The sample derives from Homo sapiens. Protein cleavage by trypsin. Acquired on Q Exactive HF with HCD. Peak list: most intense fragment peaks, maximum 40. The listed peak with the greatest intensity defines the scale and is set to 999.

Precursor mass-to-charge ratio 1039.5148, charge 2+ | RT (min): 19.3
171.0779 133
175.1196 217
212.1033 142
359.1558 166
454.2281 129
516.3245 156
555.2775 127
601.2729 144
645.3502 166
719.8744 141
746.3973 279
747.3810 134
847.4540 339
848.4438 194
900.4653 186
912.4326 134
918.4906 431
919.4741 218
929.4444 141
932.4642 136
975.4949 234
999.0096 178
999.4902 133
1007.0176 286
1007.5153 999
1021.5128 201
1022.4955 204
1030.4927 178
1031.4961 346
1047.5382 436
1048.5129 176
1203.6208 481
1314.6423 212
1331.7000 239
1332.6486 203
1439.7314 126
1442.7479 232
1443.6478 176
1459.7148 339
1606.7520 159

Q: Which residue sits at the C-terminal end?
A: Lysine (K)

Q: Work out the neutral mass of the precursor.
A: It is 2077.015 Da, since (m/z − 1.00728) × 2 gives that value.

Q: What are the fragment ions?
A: y5 645.3502, y6 +T 746.3973, y7 +T 847.4540, y8 +A 918.4906, y9 +E 1047.5382, y10 +K[Formyl] 1203.6208, y11 +Q 1331.7000, y12 +Q 1459.7148, y13 +M[Oxidation] 1606.7520, b4 359.1558, b9 1031.4961, y8-H2O 900.4653, y11-NH3 1314.6423, b3-H2O 212.1033, b5-H2O 454.2281, b6-CH4SO 555.2775, b6-H2O 601.2729, p-H2O++ 1030.4927

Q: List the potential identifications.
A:
  GTAELM[Oxidation]QQK[Formyl]EATTEQQLK (90%)

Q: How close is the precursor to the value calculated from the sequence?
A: m/z calculated: 1039.5072. Resulting error: +7.4 ppm.

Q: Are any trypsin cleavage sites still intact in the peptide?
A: No missed cleavages.

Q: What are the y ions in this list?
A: y5, y6, y7, y8, y9, y10, y11, y12 and y13.

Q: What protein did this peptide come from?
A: Betaine--homocysteine S-methyltransferase 1 (BHMT, Q93088), residues 378 to 395.